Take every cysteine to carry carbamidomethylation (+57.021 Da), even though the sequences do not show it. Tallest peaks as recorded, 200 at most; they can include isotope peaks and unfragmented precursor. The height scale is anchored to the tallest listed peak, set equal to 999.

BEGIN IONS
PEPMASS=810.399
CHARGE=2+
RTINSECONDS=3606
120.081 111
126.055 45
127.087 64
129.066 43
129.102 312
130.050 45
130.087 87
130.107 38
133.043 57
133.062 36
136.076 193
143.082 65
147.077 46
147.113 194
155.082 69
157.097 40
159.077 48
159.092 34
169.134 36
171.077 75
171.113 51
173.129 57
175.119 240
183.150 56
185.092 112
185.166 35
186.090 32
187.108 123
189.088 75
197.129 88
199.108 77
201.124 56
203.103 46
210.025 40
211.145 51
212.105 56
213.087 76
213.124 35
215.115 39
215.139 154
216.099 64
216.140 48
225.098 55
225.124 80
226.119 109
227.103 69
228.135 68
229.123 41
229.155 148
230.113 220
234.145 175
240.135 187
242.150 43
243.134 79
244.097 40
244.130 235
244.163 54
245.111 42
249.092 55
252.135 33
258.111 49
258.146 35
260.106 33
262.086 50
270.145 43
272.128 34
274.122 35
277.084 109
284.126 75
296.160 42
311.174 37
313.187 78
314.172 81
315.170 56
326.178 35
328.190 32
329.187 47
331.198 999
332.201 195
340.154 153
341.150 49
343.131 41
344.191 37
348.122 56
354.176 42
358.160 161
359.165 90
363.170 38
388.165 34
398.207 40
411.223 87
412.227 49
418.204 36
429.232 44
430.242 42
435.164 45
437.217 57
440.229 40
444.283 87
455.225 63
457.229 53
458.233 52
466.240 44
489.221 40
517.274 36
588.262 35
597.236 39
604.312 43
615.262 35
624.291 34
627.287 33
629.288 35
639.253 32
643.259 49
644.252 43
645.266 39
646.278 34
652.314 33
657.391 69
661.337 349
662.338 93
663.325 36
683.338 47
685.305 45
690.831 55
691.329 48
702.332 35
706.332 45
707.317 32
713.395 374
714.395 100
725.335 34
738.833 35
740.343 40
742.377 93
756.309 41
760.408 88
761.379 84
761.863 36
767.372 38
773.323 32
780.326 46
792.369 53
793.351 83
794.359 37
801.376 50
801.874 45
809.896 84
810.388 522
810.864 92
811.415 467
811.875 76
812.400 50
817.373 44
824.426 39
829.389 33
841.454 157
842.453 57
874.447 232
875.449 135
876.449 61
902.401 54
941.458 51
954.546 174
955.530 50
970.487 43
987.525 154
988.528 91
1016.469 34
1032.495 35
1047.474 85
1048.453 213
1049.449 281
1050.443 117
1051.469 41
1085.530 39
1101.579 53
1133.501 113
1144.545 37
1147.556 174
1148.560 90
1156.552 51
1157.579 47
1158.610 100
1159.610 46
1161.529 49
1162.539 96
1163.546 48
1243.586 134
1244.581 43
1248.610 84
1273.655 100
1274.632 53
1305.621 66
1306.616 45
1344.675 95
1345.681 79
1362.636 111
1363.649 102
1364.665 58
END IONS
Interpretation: GSLGGTCLNVGCIPSK
Estimated confidence: 0.99
Not ruled out: none in contention
Mods: only the fixed ones
Elemental formula: C66H114N20O23S2
Monoisotopic mass: 1618.7807 Da
Cleavages seen: 13 of 15
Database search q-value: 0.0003
Fragment annotation: 331.198 y(3); 661.337 y(6); 129.102 y(1)-H2O; 874.447 y(8); 332.201 y(3) M+1; 147.113 y(1); 240.135 b(3)-H2O; 234.145 y(2); 1147.556 y(10); 987.525 y(9); 875.449 y(8) M+1; 1362.636 y(13); 1363.649 y(13) M+1; 662.338 y(6) M+1; 988.528 y(9) M+1; 1148.560 y(10) M+1; 760.408 y(7); 444.283 y(4); 130.087 y(1)-NH3; 1248.610 y(11); 314.172 y(3)-NH3; 313.187 y(3)-H2O; 228.135 int LGG; 1305.621 y(12); 216.099 int GGT; 455.225 b(6)-H2O; 876.449 y(8) M+2; 133.043 imm C(cam); 315.170 b(4); 941.458 b(10)-H2O; 1306.616 y(12) M+1; 970.487 y(9)-NH3; 604.312 y(5); 354.176 b(5)-H2O; 130.107 y(1)-H2O M+1; 615.262 b(7)-H2O; 258.146 b(3); 388.165 int CLN; 1016.469 b(11)

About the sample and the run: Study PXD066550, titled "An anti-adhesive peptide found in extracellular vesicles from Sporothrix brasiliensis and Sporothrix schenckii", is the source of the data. The biological source of the sample is Sporothrix sp. Proteins were digested with trypsin. Measured on Orbitrap Exploris 480 (HCD).